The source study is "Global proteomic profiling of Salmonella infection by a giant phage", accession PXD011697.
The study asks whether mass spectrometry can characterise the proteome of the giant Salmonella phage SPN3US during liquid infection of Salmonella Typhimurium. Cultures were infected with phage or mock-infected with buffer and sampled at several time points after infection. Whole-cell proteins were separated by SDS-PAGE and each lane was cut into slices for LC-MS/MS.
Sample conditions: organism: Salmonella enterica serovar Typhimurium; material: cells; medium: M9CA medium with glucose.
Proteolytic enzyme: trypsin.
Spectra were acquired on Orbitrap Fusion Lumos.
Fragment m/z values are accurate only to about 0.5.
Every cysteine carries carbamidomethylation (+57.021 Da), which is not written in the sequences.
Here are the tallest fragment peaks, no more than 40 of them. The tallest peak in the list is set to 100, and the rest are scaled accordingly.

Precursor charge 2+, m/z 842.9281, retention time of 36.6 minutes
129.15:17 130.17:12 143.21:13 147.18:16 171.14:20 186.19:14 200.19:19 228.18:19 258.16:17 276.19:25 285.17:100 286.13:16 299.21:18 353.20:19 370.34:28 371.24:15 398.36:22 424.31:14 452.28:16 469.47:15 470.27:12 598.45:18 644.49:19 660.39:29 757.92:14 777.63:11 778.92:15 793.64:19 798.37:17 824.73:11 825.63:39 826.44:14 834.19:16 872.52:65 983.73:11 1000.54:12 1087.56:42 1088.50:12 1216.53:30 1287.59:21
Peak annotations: 285.17 -> b3; 872.52 -> y7; 1087.56 -> y9; 1216.53 -> y10; 660.39 -> y5; 370.34 -> a4; 276.19 -> y2; 398.36 -> b4; 1287.59 -> y11; 171.14 -> b2; 644.49 -> y11++; 793.64 -> y14++; 598.45 -> b6; 129.15 -> y1-H2O; 258.16 -> y2-H2O; 147.18 -> y1; 452.28 -> b5-NH3; 834.19 -> prec-H2O++; 757.92 -> y13++; 143.21 -> a2; 1000.54 -> y8; 1088.50 -> y9 isotope
First choice: VANLAESQPDREVEK (confidence 0.99)
Monoisotopic mass: 1683.8428 Da
Error: -0.7 ppm
Explained intensity: 66%
Backbone bonds with an ion: 11 of 14
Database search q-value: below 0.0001
Precursor neutral mass: 1683.842 Da